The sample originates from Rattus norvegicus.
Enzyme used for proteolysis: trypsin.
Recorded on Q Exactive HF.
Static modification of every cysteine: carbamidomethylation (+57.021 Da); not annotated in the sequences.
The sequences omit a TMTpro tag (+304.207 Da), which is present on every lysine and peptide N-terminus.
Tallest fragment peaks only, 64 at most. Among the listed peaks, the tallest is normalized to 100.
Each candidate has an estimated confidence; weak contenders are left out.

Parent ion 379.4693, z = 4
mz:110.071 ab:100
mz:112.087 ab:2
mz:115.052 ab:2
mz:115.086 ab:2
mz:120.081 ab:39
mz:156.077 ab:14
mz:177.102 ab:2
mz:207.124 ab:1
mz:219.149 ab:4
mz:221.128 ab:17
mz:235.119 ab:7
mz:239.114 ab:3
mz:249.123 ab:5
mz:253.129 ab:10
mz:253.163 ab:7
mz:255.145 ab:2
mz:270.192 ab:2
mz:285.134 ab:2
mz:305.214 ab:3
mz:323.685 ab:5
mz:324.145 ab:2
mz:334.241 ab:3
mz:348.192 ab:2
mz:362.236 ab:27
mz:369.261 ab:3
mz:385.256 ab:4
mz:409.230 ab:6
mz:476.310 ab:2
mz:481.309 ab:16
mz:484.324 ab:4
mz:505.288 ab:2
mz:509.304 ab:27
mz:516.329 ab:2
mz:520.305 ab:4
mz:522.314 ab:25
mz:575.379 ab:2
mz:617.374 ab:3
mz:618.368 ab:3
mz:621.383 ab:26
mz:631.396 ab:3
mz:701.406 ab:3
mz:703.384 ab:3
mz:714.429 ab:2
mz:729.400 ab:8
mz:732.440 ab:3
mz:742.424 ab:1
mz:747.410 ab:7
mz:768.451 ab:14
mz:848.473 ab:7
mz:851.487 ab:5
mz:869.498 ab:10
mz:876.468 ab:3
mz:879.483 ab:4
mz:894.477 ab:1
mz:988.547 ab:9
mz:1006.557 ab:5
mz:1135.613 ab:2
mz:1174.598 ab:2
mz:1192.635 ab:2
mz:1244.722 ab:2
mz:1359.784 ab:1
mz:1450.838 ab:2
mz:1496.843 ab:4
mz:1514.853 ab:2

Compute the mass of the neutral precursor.
The value is 1513.848 Da, the product of (m/z − 1.00728) and 4.

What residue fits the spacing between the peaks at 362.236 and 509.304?
The gap equals 147.068 and corresponds to phenylalanine (F), which has a residue mass of 147.068.

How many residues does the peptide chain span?
A total of 10 residues.

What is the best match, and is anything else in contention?
* GFHTFVLRPH: 0.99

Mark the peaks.
H immonium 110.071, R-NH3 immonium 112.087, F immonium 120.081, y_1 156.077, internal-TF-CO 221.128, y_2-H2O 235.119, internal-HT 239.114, internal-TF 249.123, y_2 253.129, internal-LR 270.192, internal-FH 285.134, tag ion 305.214, b_3^2 323.685, a_1 334.241, internal-TFV 348.192, b_1 362.236, internal-VLR 369.261, y_3 409.230, a_2 481.309, y_4-NH3 505.288, b_2 509.304, internal-FVLR 516.329, y_4 522.314, a_3 618.368, y_5 621.383, b_4-H2O 729.400, b_4 747.410, y_6 768.451, y_7-H2O 851.487, y_7 869.498, b_5-H2O 876.468, b_5 894.477, y_8-H2O 988.547, y_8 1006.557, y_9-H2O 1135.613, b_8-H2O 1244.722, b_9 1359.784, prec 1514.853

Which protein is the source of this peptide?
AMP deaminase 2 (Ampd2, Q02356), residues 624 to 633.

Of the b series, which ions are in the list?
b1, b2, b3, b4, b5 and b9.

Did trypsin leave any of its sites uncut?
No, none.

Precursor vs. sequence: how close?
With a calculated m/z of 379.4692, the error comes to +0.2 ppm.